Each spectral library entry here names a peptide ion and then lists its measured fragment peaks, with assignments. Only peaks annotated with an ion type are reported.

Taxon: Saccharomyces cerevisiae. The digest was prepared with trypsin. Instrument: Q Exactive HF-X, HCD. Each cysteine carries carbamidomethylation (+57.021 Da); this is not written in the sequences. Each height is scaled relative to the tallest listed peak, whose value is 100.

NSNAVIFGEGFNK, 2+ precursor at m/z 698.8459
[120.081,13] <imm. F>
[129.102,16] <y_1-18>
[174.088,28] <a_2>
[202.083,71] <b_2>
[261.157,29] <y_2>
[273.118,12] <internal-SNA>
[285.156,19] <internal-NAV>
[316.126,38] <b_3>
[370.135,25] <b_4-17>
[387.161,100] <b_4>
[465.245,31] <y_4>
[486.227,22] <b_5>
[651.310,43] <y_6>
[798.375,75] <y_7>
[911.463,81] <y_8>
Certainty: very high

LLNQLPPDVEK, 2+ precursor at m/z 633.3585
[101.071,2] <imm. Q>
[129.103,3] <y_1-18>
[130.086,1] <y_1-17>
[147.113,4] <y_1>
[183.149,2] <internal-LP-28>
[199.180,25] <a_2>
[211.143,3] <internal-LP>
[227.175,15] <b_2>
[228.135,2] <internal-LN>
[242.150,1] <internal-QL>
[243.109,28] <internal-NQ>
[258.145,2] <y_2-18>
[276.155,2] <y_2>
[310.141,4] <internal-PPD>
[341.217,6] <b_3>
[342.679,2] <y_6(2+)>
[356.193,16] <internal-LNQ>
[375.222,2] <y_3>
[409.210,4] <internal-PPDV>
[441.199,2] <internal-PDVE>
[441.284,2] <a_4>
[452.254,4] <b_4-17>
[469.277,12] <b_4>
[490.248,1] <y_4>
[538.249,6] <internal-PPDVE>
[554.363,2] <a_5>
[565.336,3] <b_5-17>
[582.364,5] <b_5>
[587.302,7] <y_5>
[666.342,9] <y_6-18>
[684.355,100] <y_6>
[779.426,1] <y_7-18>
[797.440,16] <y_7>
[907.489,1] <y_8-18>
[908.469,3] <y_8-17>
[925.490,3] <y_8>
[1022.505,1] <y_9-17>
[1039.542,9] <y_9>
Certainty: very high

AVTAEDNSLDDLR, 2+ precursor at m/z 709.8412
[143.118,100] <a_2>
[171.113,87] <b_2>
[175.120,22] <y_1>
[254.149,36] <b_3-18>
[272.162,22] <b_3>
[288.202,62] <y_2>
[403.231,22] <y_3>
[518.259,18] <y_4>
[718.376,32] <y_6>
[832.408,21] <y_7>
[947.432,59] <y_8>
[1076.475,62] <y_9>
[1147.510,36] <y_10>
[1248.561,40] <y_11>
Certainty: very high